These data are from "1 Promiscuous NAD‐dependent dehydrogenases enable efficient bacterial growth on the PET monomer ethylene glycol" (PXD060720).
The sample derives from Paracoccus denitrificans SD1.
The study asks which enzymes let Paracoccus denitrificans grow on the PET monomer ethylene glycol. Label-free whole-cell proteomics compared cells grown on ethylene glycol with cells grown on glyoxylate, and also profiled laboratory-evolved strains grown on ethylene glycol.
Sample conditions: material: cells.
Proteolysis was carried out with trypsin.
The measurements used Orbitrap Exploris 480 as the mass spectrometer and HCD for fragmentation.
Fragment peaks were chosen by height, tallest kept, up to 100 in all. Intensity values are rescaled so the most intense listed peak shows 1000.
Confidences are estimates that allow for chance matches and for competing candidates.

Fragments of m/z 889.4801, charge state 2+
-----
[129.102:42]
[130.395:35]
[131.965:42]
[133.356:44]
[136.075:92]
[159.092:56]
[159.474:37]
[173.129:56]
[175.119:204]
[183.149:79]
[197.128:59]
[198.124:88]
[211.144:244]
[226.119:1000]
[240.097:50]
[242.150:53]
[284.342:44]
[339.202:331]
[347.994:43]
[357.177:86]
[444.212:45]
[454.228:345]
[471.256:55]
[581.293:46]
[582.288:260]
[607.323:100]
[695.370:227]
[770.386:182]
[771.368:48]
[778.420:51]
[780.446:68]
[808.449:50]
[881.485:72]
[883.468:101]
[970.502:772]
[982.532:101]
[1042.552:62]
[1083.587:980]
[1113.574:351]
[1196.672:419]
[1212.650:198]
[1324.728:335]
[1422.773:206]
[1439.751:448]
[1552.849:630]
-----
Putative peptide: PQLDQIISLYSTMLR
P(correct): 99%
Close rivals: none
Precursor mass error: +0.7 ppm
Intensity explained: 76%
Bonds covered: 10 of 14
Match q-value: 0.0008
Species: Paracoccus denitrificans
Neutral mass: 1776.946 Da
Peak labels: b2 (226.119); y9 (1083.587); y8 (970.502); y13 (1552.849); y12 (1439.751); y10 (1196.672); b4 (454.228); y11 (1324.728); b3 (339.202); b5 (582.288); b6 (695.370); y1 (175.119); y6 (770.386); y7 (883.468); y5 (607.323); imm. Y (136.075); a2 (198.124); internal QLD (357.177); internal QL (242.150); b7 (808.449)